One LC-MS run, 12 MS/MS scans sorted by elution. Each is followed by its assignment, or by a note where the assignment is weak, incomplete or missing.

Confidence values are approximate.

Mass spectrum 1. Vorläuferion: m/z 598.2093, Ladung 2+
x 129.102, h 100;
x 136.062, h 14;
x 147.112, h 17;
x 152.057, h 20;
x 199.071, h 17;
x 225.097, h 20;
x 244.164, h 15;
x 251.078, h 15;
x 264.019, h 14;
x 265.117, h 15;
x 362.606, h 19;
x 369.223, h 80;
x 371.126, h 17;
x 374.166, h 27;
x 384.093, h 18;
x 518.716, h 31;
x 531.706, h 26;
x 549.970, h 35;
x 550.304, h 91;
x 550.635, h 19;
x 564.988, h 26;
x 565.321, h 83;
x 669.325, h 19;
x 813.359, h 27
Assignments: 147.112: y1+ +K; 244.164: y2+ +P; 129.102: y1-H2O+
Top candidate: SGAAS(ph)M(ox)PSS(ph)PK
Estimated confidence: very weak
Other possibilities: SGAAS(ph)M(ox)PS(ph)SPK [very weak]; SGAASM(ox)PS(ph)S(ph)PK [very weak]; S(ph)GAASM(ox)PSS(ph)PK [very weak]

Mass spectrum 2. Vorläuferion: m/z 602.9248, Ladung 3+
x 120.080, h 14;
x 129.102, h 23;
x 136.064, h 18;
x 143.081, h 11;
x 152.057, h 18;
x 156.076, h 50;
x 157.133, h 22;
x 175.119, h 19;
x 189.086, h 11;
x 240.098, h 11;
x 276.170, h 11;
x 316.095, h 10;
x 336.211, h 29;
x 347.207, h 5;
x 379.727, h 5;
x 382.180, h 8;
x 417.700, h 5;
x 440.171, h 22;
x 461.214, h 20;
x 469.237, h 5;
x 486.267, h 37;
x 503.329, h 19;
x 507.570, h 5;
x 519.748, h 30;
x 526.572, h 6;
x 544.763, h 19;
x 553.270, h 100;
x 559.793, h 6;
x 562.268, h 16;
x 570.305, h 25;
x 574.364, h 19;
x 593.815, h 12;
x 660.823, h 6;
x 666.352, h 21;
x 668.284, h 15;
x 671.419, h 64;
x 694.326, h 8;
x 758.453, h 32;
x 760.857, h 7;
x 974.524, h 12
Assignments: 175.119: y1+ +R; 503.329: y4+ +SLK; 574.364: y5+ +A; 671.419: y6+ +P; 336.211: y6++; 758.453: y7+ +S; 379.727: y7++; 974.524: y9+ +SE; 559.793: y11++ +GS; 660.823: y13++ +DS; 189.086: b2+ +ST; 760.857: y15-H3PO4++
Top candidate: STS(ph)MDSGSSESPASLKR
Estimated confidence: strong

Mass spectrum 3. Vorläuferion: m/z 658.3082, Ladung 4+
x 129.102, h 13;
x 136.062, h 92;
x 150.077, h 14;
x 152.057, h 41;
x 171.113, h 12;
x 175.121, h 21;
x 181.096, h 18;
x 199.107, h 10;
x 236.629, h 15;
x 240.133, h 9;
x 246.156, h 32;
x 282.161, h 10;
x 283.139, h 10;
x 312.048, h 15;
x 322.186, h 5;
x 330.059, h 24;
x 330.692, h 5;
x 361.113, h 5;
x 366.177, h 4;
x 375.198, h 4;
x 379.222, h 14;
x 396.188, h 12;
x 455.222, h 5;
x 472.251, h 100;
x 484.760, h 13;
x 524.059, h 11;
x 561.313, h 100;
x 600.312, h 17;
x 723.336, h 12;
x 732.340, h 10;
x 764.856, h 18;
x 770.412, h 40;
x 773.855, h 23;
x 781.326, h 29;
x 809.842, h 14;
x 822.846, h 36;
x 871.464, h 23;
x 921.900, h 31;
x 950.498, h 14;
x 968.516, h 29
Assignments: 175.121: y1+ +R; 246.156: y2+ +A; 375.198: y3+ +E; 472.251: y4+ +P; 236.629: y4++; 600.312: y5+ +Q; 770.412: y7+ +LG; 871.464: y8+ +T; 968.516: y9+ +P; 484.760: y9++; 240.133: b2+ +(pyro)-QK; 781.326: b14++; 455.222: y4-NH3+; 950.498: y9-H2O+; 396.188: b4-H3PO4+; 732.340: b14-H3PO4++; 822.846: b15-H2O++; 921.900: b17-H2O++; 171.113: internal-LG; 181.096: internal-TP-H2O; 199.107: internal-TP; 283.139: internal-PGQ
Top candidate: (pyro)-QKSS(ph)PVNNHHSPGQTPTLGQPEAR
Estimated confidence: weak
Other possibilities: (pyro)-QKSSPVNNHHS(ph)PGQTPTLGQPEAR [very weak]; (pyro)-QKS(ph)SPVNNHHSPGQTPTLGQPEAR [very weak]

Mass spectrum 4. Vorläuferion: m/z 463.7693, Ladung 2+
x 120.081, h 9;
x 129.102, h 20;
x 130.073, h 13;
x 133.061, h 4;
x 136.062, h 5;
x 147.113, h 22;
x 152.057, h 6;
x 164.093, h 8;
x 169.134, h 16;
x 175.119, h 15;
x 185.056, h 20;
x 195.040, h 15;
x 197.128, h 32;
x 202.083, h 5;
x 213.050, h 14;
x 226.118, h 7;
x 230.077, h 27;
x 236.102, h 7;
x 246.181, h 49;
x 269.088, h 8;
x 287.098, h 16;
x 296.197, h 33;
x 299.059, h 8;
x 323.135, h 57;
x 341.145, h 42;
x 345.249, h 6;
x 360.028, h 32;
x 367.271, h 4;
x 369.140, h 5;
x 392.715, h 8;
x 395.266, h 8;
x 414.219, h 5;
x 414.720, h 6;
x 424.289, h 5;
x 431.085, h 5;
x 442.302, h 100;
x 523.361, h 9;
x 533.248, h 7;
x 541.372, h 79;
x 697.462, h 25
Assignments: 147.113: y1+ +K; 246.181: y2+ +V; 345.249: y3+ +V; 442.302: y4+ +P; 541.372: y5+ +V; 697.462: y7+ +GV; 230.077: b2+ +DN; 287.098: b3+ +G; 129.102: y1-H2O+; 424.289: y4-H2O+; 213.050: b2-NH3+; 269.088: b3-H2O+; 369.140: b4-NH3+; 202.083: a2+; 169.134: internal-VP-CO; 197.128: internal-VP; 296.197: internal-VVP; 395.266: internal-VVPV
Top candidate: DNGVVPVVK
Estimated confidence: very strong

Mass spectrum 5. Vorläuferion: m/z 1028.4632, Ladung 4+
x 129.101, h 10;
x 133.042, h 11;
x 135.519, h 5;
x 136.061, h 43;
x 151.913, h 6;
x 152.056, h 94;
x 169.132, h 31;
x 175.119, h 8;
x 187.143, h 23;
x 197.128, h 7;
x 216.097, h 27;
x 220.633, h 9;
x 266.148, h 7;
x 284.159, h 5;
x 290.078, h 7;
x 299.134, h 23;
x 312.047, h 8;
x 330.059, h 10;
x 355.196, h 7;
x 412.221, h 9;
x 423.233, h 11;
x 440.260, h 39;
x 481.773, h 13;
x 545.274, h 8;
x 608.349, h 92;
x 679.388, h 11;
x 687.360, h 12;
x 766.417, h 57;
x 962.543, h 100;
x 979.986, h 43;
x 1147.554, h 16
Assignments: 175.119: y1+ +R; 440.260: y4+ +PPA; 220.633: y4++; 608.349: y6+ +PA; 679.388: y7+ +A; 766.417: y8+ +S; 962.543: y10+ +PV; 481.773: y10++; 423.233: y4-NH3+; 197.128: b2-H2O+; 187.143: a2+; 266.148: internal-PAP; 284.159: internal-PVS; 290.078: internal-C(cam)E; 299.134: internal-PSN; 355.196: internal-APVS; 133.042: immonium C(cam)
Top candidate: TLC(cam)EEEEEGQGRPQQAVAS(ph)PSNAEDTSPAPVSAPAPPAR
Estimated confidence: very weak
Other possibilities: TLC(cam)EEEEEGQGRPQQAVASPSNAEDTS(ph)PAPVSAPAPPAR [very weak]; T(ph)LC(cam)EEEEEGQGRPQQAVASPSNAEDTSPAPVSAPAPPAR [very weak]

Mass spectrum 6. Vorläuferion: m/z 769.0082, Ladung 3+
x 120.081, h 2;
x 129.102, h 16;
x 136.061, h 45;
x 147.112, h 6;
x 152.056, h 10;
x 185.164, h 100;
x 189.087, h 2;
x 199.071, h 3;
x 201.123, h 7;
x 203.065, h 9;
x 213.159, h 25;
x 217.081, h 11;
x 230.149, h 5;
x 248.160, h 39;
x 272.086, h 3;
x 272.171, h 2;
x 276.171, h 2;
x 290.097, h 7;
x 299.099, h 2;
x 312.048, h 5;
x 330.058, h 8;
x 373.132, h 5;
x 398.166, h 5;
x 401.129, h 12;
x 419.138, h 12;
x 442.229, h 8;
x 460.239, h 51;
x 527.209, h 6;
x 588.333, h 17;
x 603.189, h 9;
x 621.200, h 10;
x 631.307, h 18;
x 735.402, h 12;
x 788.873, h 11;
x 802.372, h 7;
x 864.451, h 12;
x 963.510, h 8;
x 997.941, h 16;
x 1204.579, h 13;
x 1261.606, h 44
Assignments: 147.112: y1+ +K; 248.160: y2+ +T; 460.239: y4+ +PD; 588.333: y5+ +K; 735.402: y6+ +F; 864.451: y7+ +E; 963.510: y8+ +V; 213.159: b2+ +VI; 129.102: y1-H2O+; 230.149: y2-H2O+; 442.229: y4-H2O+; 1204.579: y11-H3PO4+; 1261.606: y12-H3PO4+; 631.307: y12-H3PO4++; 788.873: y15-H3PO4++; 997.941: y19-H3PO4++; 185.164: a2+; 189.087: internal-SE-CO; 199.071: internal-SE-H2O; 201.123: internal-IS; 203.065: internal-SD; 217.081: internal-SE; 272.086: internal-SDS-H2O; 276.171: internal-FK; 290.097: internal-SDS; 419.138: internal-SDSE; 120.081: immonium F
Top candidate: VISDSESDIGGS(ph)DVEFKPDTK
Estimated confidence: very strong

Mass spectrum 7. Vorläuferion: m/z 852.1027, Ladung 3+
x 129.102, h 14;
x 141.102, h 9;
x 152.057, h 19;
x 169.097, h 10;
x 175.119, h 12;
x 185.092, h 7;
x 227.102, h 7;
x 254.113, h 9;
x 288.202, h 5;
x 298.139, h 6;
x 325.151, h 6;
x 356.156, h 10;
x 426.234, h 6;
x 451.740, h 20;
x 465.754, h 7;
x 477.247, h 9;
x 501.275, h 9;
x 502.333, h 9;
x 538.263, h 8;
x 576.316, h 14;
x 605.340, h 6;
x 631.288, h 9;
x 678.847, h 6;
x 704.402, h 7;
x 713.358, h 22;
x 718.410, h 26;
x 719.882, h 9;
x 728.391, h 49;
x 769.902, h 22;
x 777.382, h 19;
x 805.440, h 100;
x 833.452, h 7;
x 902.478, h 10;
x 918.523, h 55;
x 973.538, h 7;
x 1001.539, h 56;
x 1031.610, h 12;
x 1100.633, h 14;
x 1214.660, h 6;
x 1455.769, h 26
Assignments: 175.119: y1+ +R; 288.202: y2+ +L; 502.333: y4+ +TI; 718.410: y6+ +SE; 805.440: y7+ +S; 918.523: y8+ +L; 1031.610: y9+ +L; 777.382: y14++; 169.097: b2+ +AP; 298.139: b3+ +E; 426.234: b4+ +K; 902.478: b8+; 451.740: b8++; 1001.539: b9+ +V; 501.275: b9++; 678.847: b13++; 1100.633: y10-H3PO4+; 1455.769: y14-H3PO4+; 728.391: y14-H3PO4++; 713.358: b14-H3PO4++; 769.902: b15-H3PO4++; 141.102: a2+; 185.092: internal-PS; 227.102: internal-PE; 356.156: internal-PSGN; 477.247: internal-PLHE; 576.316: internal-PLHEV
Top candidate: APEKPLHEVPSGNS(ph)LLSSETILR
Estimated confidence: very strong

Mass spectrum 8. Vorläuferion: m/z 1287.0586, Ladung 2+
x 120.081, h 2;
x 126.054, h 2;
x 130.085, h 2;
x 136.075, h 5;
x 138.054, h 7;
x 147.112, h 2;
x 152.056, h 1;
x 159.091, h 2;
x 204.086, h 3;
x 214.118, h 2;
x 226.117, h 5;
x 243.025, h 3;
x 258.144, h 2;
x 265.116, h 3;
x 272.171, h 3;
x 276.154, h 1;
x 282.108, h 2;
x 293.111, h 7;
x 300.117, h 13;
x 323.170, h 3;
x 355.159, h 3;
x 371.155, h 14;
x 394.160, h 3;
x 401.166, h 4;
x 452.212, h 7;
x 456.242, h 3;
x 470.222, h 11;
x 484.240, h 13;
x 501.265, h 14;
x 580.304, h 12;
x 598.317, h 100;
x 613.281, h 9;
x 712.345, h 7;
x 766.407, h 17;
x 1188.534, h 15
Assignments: 147.112: y1+ +K; 276.154: y2+ +E; 501.265: y4+ +PQ; 598.317: y5+ +P; 766.407: y7+ +PA; 1188.534: y11+; 293.111: b2+ +YE; 394.160: b3+ +T; 130.085: y1-NH3+; 258.144: y2-H2O+; 484.240: y4-NH3+; 580.304: y5-H2O+; 265.116: a2+; 226.117: internal-PQ; 282.108: internal-PSD-H2O; 300.117: internal-PSD; 323.170: internal-PPQ; 355.159: internal-PQE; 371.155: internal-PSDA; 401.166: internal-TPSD; 452.212: internal-PPQE; 613.281: internal-PSDAIE; 136.075: immonium Y
Top candidate: YETPSDAIEVIS(ph)PASS(ph)PAPPQEK
Estimated confidence: weak
Other possibilities: YETPS(ph)DAIEVISPASS(ph)PAPPQEK [very weak]; YETPSDAIEVIS(ph)PAS(ph)SPAPPQEK [very weak]

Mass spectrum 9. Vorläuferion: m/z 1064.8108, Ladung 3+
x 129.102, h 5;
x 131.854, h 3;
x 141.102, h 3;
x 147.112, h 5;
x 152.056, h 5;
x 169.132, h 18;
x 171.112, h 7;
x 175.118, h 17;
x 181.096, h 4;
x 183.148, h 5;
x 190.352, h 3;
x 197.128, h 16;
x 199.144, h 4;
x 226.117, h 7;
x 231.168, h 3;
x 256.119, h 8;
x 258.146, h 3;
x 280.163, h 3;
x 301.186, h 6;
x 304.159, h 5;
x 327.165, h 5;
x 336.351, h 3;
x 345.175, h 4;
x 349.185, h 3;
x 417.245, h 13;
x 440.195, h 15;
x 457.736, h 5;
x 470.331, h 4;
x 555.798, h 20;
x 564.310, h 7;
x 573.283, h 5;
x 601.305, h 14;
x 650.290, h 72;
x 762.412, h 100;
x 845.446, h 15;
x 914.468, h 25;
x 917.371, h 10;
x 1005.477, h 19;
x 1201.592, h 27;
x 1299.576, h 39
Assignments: 175.118: y1+ +R; 304.159: y2+ +E; 417.245: y3+ +L; 564.310: y4+ +F; 762.412: y6+ +PT; 1299.576: y10+; 650.290: y10++; 345.175: b4+; 573.283: b6+ +LD; 845.446: y7-H3PO4+; 1005.477: y8-H3PO4+; 1201.592: y10-H3PO4+; 601.305: y10-H3PO4++; 226.117: b3-H2O+; 327.165: b4-H2O+; 169.132: internal-PV-CO; 197.128: internal-PV; 258.146: internal-EK
Top candidate: VSGTLDT(ph)PEKTVDSQGPTPVC(cam)T(ph)PTFLER
Estimated confidence: weak
Other possibilities: VSGTLDTPEKTVDS(ph)QGPTPVC(cam)T(ph)PTFLER [very weak]; VSGTLDTPEKT(ph)VDSQGPTPVC(cam)T(ph)PTFLER [very weak]; VSGTLDTPEKTVDSQGPT(ph)PVC(cam)T(ph)PTFLER [very weak]

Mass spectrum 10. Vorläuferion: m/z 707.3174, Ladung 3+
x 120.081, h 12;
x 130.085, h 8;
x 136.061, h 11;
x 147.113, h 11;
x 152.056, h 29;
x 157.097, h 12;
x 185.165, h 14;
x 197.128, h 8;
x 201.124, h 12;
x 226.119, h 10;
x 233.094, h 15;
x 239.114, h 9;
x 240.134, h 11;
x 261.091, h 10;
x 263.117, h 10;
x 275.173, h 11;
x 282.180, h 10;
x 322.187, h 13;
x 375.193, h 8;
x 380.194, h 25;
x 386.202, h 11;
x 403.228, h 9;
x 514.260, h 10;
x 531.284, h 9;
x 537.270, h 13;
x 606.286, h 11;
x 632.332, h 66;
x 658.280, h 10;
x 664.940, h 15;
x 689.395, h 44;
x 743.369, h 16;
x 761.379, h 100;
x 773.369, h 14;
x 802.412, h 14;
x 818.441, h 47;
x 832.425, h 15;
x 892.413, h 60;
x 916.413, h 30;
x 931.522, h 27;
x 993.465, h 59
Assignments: 147.113: y1+ +K; 275.173: y2+ +Q; 403.228: y3+ +Q; 531.284: y4+ +Q; 632.332: y5+ +T; 761.379: y6+ +E; 892.413: y7+ +M; 993.465: y8+ +T; 130.085: y1-NH3+; 386.202: y3-NH3+; 514.260: y4-NH3+; 743.369: y6-H2O+; 773.369: y14-H3PO4++; 282.180: b3-H3PO4+; 916.413: b9-H3PO4+; 185.165: a2+; 226.119: internal-PAG; 233.094: internal-TM; 261.091: internal-ME
Top candidate: VLS(ph)PAGS(ph)LELTMETQQQK
Estimated confidence: very strong

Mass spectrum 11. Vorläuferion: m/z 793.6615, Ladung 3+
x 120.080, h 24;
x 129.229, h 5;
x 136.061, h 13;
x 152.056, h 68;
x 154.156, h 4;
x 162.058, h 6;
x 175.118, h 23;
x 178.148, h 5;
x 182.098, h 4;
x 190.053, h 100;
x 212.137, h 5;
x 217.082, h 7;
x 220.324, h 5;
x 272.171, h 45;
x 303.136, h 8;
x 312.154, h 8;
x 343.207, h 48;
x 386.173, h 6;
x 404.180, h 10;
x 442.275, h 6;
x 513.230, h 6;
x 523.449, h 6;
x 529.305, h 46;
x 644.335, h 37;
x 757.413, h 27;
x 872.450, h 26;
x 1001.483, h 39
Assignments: 175.118: y1+ +R; 272.171: y2+ +P; 343.207: y3+ +A; 442.275: y4+ +V; 529.305: y5+ +S; 644.335: y6+ +D; 757.413: y7+ +L; 872.450: y8+ +D; 1001.483: y9+ +E; 190.053: b1+ +(ac)-M(ox); 303.136: b2+ +L; 404.180: b3+ +T; 386.173: b3-H2O+; 162.058: a1+; 217.082: internal-TD; 120.080: immonium F
Top candidate: (ac)-M(ox)LTDSGGGGTS(ph)FEEDLDSVAPR
Estimated confidence: weak
Other possibilities: (ac)-M(ox)LTDS(ph)GGGGTSFEEDLDSVAPR [very weak]; (ac)-M(ox)LTDSGGGGT(ph)SFEEDLDSVAPR [very weak]; (ac)-M(ox)LT(ph)DSGGGGTSFEEDLDSVAPR [very weak]

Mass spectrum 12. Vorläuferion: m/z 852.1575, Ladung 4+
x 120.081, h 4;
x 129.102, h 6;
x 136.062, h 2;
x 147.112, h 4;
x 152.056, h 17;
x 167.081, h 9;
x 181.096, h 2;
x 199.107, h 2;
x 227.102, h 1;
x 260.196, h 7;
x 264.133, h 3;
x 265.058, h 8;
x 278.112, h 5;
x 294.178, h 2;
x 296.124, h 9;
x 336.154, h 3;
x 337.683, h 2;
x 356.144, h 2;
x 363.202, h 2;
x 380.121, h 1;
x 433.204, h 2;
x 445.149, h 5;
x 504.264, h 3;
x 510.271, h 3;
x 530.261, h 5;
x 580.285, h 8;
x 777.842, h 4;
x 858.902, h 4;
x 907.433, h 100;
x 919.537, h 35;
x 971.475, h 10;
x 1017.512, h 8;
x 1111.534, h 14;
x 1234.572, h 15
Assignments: 147.112: y1+ +K; 260.196: y2+ +L; 504.264: y4+ +ED; 1234.572: y10+; 858.902: y14++; 907.433: y15++ +P; 1017.512: b9+; 129.102: y1-H2O+; 919.537: b9-H3PO4+; 181.096: internal-PT-H2O; 199.107: internal-PT; 227.102: internal-PE; 265.058: internal-S(ph)P; 356.144: internal-PEE; 510.271: internal-PPPFA; 580.285: internal-PPTFH; 120.081: immonium F
Top candidate: KVIS(ph)PPPFAPS(ph)PTLPPTFHPEEFLDEDLK
Estimated confidence: moderate
Other possibilities: KVIS(ph)PPPFAPSPT(ph)LPPTFHPEEFLDEDLK [very weak]

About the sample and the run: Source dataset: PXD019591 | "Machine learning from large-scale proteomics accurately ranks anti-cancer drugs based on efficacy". This one is from Homo sapiens. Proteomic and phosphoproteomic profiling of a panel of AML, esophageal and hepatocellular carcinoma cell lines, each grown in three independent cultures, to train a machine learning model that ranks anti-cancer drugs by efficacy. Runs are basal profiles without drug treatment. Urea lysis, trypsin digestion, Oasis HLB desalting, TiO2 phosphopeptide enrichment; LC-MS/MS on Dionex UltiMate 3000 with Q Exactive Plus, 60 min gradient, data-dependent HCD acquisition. The sample: material: cancer cell line. The digest was prepared with trypsin. Analysis was carried out on Q Exactive Plus.